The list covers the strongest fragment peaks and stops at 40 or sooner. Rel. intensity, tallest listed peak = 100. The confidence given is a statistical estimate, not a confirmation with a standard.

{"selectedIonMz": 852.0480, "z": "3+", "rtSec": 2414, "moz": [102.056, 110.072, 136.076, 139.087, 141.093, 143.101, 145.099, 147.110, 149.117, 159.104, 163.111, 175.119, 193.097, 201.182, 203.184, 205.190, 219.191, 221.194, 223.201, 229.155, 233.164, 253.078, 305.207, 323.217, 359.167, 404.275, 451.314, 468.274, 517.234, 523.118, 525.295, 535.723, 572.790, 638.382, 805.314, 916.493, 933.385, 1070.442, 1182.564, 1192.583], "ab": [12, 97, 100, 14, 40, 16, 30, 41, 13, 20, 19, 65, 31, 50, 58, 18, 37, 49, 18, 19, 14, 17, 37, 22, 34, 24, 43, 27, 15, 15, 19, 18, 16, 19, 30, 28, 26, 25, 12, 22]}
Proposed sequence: [iTRAQ8plex]-YGLYDFEYEHQC[Carbamidomethyl]QGTS[Dehydrated]DR
Certainty: possible
Alternatives: [iTRAQ8plex]-YGLYDFEYEHQC[Carbamidomethyl]QGTSD[Dehydrated]R (unlikely); [iTRAQ8plex]-YGLYDFEYEHQC[Carbamidomethyl]QGT[Dehydrated]SDR (unlikely)
The peaks do not settle the modification site.
Protein: Cofilin/actin-depolymerizing factor (C7M84_014722, A0A3R7Q305)
Peak labels (top candidate):
- imm. E, 102.056
- imm. H, 110.072
- imm. Y, 136.076
- y1, 175.119
- y3, 359.167
- b1, 468.274
- y5, 517.234
- b2, 525.295
- y9(2+), 535.723
- b3, 638.382
- y7, 805.314
- y8, 933.385
- y9, 1070.442
- b7, 1192.583

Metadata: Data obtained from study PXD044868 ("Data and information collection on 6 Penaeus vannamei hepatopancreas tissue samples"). Sample source (organism): Penaeus vannamei. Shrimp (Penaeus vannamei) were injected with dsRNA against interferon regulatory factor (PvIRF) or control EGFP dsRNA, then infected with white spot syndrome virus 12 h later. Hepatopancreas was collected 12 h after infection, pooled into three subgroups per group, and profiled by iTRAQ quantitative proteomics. Protease for the digest: trypsin. Run on Q Exactive HF.